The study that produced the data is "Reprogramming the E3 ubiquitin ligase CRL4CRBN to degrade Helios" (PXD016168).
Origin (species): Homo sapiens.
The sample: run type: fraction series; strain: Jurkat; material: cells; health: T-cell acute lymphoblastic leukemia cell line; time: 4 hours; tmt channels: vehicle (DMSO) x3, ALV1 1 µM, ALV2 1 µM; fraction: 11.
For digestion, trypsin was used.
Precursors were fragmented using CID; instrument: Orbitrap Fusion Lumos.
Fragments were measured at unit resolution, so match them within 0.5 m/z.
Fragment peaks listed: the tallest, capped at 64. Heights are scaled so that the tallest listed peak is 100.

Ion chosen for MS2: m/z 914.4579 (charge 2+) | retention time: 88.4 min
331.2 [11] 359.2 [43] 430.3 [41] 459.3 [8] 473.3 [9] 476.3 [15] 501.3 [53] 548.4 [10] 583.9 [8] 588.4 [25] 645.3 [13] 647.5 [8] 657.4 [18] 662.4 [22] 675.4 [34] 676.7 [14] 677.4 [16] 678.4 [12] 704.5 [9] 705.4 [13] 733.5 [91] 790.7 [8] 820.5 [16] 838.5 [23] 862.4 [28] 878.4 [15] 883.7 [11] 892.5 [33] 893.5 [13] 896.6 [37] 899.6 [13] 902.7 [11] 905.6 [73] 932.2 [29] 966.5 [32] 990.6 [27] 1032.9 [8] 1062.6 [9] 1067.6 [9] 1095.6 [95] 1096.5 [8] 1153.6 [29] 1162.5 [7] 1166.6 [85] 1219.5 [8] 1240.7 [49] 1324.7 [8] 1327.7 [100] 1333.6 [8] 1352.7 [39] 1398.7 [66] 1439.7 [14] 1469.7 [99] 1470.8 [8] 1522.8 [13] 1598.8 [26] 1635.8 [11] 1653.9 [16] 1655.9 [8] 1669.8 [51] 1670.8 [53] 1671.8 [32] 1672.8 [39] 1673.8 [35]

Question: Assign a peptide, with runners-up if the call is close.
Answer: (tmt)-EAASSYQEAWSTLR (high, 99%)

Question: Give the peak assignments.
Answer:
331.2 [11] [a1] 359.2 [43] [b1] 430.3 [41] [b2] 459.3 [8] [y4-NH3] 473.3 [9] [a3] 476.3 [15] [y4] 501.3 [53] [b3] 548.4 [10] [unknown] 583.9 [8] [unknown] 588.4 [25] [b4] 645.3 [13] [y5-NH3] 647.5 [8] [a5] 657.4 [18] [b5-H2O] 662.4 [22] [y5] 675.4 [34] [b5] 676.7 [14] [unknown] 677.4 [16] [unknown] 678.4 [12] [unknown] 704.5 [9] [unknown] 705.4 [13] [unknown] 733.5 [91] [y6] 790.7 [8] [unknown] 820.5 [16] [b6-H2O] 838.5 [23] [b6] 862.4 [28] [y7] 878.4 [15] [unknown] 883.7 [11] [unknown] 892.5 [33] [unknown] 893.5 [13] [unknown] 896.6 [37] [unknown] 899.6 [13] [unknown] 902.7 [11] [unknown] 905.6 [73] [prec-H2O^2] 932.2 [29] [unknown] 966.5 [32] [b7] 990.6 [27] [y8] 1032.9 [8] [unknown] 1062.6 [9] [unknown] 1067.6 [9] [unknown] 1095.6 [95] [b8] 1096.5 [8] [b8 13C] 1153.6 [29] [y9] 1162.5 [7] [unknown] 1166.6 [85] [b9] 1219.5 [8] [unknown] 1240.7 [49] [y10] 1324.7 [8] [unknown] 1327.7 [100] [y11] 1333.6 [8] [unknown] 1352.7 [39] [b10] 1398.7 [66] [y12] 1439.7 [14] [b11] 1469.7 [99] [y13] 1470.8 [8] [y13 13C] 1522.8 [13] [b12-H2O] 1598.8 [26] [unknown] 1635.8 [11] [b13-H2O] 1653.9 [16] [b13] 1655.9 [8] [unknown] 1669.8 [51] [unknown] 1670.8 [53] [unknown] 1671.8 [32] [unknown] 1672.8 [39] [unknown] 1673.8 [35] [unknown]

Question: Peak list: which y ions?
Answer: y4, y5, y6, y7, y8, y9, y10, y11, y12 and y13.